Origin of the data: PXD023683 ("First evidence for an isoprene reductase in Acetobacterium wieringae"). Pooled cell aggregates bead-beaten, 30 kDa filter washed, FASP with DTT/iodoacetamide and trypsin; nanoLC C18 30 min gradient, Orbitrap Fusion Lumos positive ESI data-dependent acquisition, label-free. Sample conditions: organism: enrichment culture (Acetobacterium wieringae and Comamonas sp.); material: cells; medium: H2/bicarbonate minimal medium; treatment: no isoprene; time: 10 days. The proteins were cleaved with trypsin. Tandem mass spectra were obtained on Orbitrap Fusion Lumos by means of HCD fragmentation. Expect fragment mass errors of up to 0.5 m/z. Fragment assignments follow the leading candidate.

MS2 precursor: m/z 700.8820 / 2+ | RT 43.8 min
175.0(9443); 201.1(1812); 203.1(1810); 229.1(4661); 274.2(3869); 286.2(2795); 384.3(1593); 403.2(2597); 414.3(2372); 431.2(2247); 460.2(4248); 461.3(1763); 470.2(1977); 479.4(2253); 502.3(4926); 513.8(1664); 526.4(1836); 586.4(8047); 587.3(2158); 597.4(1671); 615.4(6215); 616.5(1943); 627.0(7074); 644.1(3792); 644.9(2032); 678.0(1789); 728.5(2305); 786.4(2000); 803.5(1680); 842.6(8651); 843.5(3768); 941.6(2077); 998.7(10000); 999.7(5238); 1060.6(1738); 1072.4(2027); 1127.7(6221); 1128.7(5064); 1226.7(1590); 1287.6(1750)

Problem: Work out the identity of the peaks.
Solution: 431.2 [y4] | 502.3 [y5] | 615.4 [y6] | 728.5 [y7] | 842.6 [y8] | 941.6 [y9] | 998.7 [y10] | 1127.7 [y11] | 1226.7 [y12] | 175.0 [b1] | 274.2 [b2] | 403.2 [b3] | 460.2 [b4] | 786.4 [b7] | 414.3 [y4-17] | 597.4 [y6-18] | 461.3 [b4 isotope] | 616.5 [y6 isotope] | 843.5 [y8 isotope] | 999.7 [y10 isotope] | 1128.7 [y11 isotope]

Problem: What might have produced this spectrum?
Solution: (+43.01)-MVEGVNILANAVK
Certainty: probable